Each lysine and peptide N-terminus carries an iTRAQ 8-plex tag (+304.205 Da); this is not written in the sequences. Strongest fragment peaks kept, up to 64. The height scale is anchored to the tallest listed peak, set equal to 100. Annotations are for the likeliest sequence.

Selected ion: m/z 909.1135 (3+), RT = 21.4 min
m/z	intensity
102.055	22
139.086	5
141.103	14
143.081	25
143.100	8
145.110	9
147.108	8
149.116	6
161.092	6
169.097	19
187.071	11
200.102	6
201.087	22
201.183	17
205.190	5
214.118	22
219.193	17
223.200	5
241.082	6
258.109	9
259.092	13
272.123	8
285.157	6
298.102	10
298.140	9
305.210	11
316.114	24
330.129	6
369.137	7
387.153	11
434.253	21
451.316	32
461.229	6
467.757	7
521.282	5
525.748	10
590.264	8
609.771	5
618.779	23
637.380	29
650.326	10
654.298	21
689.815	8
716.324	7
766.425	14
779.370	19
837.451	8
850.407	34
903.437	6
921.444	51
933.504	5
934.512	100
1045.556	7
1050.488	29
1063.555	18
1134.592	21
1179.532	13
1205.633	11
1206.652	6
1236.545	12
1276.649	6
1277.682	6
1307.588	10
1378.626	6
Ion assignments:
m/z 102.055: E immonium
m/z 141.103: internal-PA-CO
m/z 143.081: internal-AA
m/z 169.097: internal-PA
m/z 187.071: internal-EG
m/z 200.102: internal-GAA
m/z 201.087: internal-EA
m/z 214.118: internal-AAA
m/z 241.082: internal-EE-H2O
m/z 258.109: internal-EGA
m/z 259.092: internal-EE
m/z 272.123: internal-EAA
m/z 285.157: internal-AAAA
m/z 298.102: internal-EEG-H2O
m/z 298.140: internal-AEP
m/z 305.210: whole tag
m/z 316.114: internal-EEG
m/z 330.129: internal-EEA
m/z 387.153: internal-AEEG
m/z 434.253: b1
m/z 451.316: y1
m/z 467.757: y6²⁺
m/z 521.282: b2
m/z 637.380: y3
m/z 650.326: b3
m/z 766.425: y4
m/z 779.370: b4
m/z 837.451: y5
m/z 850.407: b5
m/z 903.437: precursor-NH3³⁺
m/z 921.444: b6
m/z 934.512: y6
m/z 1050.488: b7
m/z 1063.555: y7
m/z 1134.592: y8
m/z 1179.532: b8
m/z 1205.633: y9
m/z 1236.545: b9
m/z 1307.588: b10
m/z 1378.626: b11
Rank 1: ESEEAAEEGAAAAAAEPAEGEK
Match probability: 99%
Next best: none in contention
Elemental formula: C99[13C]14H181N29[15N]2O46; Precursor error: -0.0 ppm; Matched intensity: 77%; Bonds covered: 19 of 21; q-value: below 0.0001; Source protein: Myristoylated alanine-rich C-kinase substrate (A0A3Q1EGV6); Residues: 134-155; Organism: Acanthochromis polyacanthus; Residues whose order the peaks leave open: G20-E21

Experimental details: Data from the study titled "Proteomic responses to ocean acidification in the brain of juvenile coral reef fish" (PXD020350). Source species: Acanthochromis polyacanthus. The study examines how elevated CO2 (short-term, long-term developmental and inter-generational exposure) affects the brain proteome of 5-week-old juvenile spiny damselfish whose parents were either behaviourally sensitive or tolerant to elevated CO2. Pools of three brains per treatment and parental phenotype were labelled with iTRAQ 8-plex, giving two experiments (two family lines) each mixing four CO2 treatments for two parental phenotypes. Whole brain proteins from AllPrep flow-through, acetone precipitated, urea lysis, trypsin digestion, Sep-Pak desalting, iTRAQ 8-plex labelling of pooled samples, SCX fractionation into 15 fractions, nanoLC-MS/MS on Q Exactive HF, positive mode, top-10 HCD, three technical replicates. Recorded for this sample: material: whole brain; time: juvenile, 5 weeks old; extract: protein, tryptic peptides, SCX fractionated; mixed channels: control and elevated CO2 (short-term, long-term, inter-generational) for sensitive and tolerant parental phenotypes. Proteolysis: trypsin. Acquisition instrument: Q Exactive HF.